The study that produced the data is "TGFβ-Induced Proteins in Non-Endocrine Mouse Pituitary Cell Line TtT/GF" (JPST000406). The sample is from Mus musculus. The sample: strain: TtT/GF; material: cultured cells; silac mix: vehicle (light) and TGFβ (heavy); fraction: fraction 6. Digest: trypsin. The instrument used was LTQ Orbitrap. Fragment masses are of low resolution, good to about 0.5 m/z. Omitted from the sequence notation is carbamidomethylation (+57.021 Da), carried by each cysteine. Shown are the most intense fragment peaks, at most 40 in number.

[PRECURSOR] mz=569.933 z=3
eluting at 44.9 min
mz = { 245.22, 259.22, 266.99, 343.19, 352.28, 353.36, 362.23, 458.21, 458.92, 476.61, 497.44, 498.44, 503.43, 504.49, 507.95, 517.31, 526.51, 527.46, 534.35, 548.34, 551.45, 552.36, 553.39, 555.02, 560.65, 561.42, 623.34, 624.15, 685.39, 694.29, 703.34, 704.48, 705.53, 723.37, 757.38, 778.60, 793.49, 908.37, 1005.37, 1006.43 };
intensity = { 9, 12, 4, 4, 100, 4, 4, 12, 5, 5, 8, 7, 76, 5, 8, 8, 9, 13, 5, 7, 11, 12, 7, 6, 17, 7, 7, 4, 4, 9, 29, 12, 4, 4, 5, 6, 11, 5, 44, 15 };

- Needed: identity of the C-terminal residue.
  K (lysine).

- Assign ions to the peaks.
  534.35 → y4
694.29 → y5
793.49 → y6
908.37 → y7
1005.37 → y8
503.43 → y8²⁺
560.65 → y9²⁺
266.99 → b2
517.31 → b4
259.22 → b4²⁺
703.34 → b6
458.21 → b8²⁺
507.95 → b9²⁺
623.34 → b11²⁺
778.60 → b13²⁺
362.23 → b3-H2O
685.39 → b6-H2O
352.28 → a3 or b6²⁺
704.48 → b6 M+1
1006.43 → y8 M+1

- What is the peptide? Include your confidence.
  HELHADPDVCAYFK[Label:13C(6)]
Match confidence: 99%
Lower-ranked matches: n/a

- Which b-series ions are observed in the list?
  b2, b4, b6, b8, b9, b11 and b13.